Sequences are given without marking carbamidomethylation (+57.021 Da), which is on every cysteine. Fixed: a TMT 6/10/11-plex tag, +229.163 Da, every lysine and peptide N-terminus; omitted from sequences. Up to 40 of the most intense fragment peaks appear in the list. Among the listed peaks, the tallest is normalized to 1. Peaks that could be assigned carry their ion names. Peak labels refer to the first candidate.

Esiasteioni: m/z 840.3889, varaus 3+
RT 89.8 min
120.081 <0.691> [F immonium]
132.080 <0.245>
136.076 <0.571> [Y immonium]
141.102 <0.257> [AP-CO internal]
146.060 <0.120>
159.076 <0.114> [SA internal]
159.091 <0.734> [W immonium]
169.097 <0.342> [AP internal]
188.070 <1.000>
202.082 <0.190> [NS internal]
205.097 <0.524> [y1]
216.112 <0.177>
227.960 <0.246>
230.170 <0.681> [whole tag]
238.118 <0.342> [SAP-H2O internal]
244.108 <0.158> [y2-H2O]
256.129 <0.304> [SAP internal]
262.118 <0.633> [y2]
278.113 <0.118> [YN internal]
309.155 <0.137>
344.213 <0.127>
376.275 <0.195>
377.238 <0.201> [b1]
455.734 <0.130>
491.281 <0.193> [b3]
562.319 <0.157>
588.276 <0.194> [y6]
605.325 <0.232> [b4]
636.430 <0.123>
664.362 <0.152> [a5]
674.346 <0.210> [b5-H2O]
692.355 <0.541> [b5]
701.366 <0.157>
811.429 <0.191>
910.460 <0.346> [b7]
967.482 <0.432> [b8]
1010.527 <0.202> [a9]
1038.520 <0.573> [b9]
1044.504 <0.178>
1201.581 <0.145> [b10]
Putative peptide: FGGNSFAGAYNSNAWSAPASAGW (secure, 99%)
PTMs: only the fixed ones | Monoisotopic mass: 2518.1505 Da | Precursor mass error: -2.2 ppm | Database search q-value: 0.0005 | Protein match: SP558 protein (Osi14, Q9NH68) | Position in protein: 214-236 | Protein's organism: Drosophila melanogaster | Cleavage: one end was not made by the enzyme | Residues the ladder does not order: F6-A7, N11-A17, P18-A21

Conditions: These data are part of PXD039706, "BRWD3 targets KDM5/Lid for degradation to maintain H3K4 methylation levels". Source species: Drosophila melanogaster. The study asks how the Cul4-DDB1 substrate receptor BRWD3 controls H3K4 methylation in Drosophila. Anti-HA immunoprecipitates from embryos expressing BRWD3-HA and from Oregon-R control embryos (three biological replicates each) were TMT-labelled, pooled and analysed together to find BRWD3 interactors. The sample: material: embryos; time: 18-24 h after egg laying; extract: anti-HA immunoprecipitation; mixed conditions: BRWD3-HA IP and Oregon-R control IP, 3 replicates each. Digestion of the proteins employed trypsin. Instrument: Orbitrap Fusion (fragmentation by HCD).